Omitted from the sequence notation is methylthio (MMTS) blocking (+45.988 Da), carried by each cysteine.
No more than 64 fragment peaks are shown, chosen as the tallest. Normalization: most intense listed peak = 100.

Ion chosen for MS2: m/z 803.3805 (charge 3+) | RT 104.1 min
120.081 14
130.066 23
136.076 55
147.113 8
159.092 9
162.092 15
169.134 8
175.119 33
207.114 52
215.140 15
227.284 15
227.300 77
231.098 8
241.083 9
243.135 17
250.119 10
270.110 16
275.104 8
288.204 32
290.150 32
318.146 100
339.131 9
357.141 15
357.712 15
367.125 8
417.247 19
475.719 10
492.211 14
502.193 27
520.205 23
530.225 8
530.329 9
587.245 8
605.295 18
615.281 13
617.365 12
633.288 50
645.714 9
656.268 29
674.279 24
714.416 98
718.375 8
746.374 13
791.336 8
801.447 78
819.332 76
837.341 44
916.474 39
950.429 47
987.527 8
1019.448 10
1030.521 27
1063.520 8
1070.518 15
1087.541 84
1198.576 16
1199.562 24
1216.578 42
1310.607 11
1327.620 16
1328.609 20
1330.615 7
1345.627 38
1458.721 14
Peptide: (+26.02)-YQPDGSYLIEEGNDSPSLELR, probability 75%
Annotation: 136.076: immonium Y, 162.092: a1, 175.119: y1, 215.140: int IE-CO, 243.135: int IE, 270.110: int PDG, 288.204: y2, 290.150: a2, 318.146: b2, 357.141: int PDGS, 357.712: y6++, 417.247: y3, 520.205: int PDGSY, 530.225: b4, 530.329: y4, 587.245: b5, 617.365: y5, 633.288: int PDGSYL, 656.268: b6-H2O, 674.279: b6, 714.416: y6, 801.447: y7, 819.332: b7-H2O, 837.341: b7, 916.474: y8, 950.429: b8, 1030.521: y9, 1063.520: b9, 1070.518: y10-NH3, 1087.541: y10, 1198.576: y11-H2O, 1199.562: y11-NH3, 1216.578: y11, 1327.620: y12-H2O, 1328.609: y12-NH3, 1345.627: y12, 1458.721: y13

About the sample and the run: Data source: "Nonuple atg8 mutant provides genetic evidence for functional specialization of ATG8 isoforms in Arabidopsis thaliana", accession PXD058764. The specimen is from Arabidopsis thaliana. Sample details: strain: Col-0; material: seedlings, 7-day-old; extract: streptavidin pull-down of biotinylated proteins, on-bead trypsin digest. Enzyme used for proteolysis: trypsin. Fragmentation: HCD; instrument: Orbitrap Exploris 480.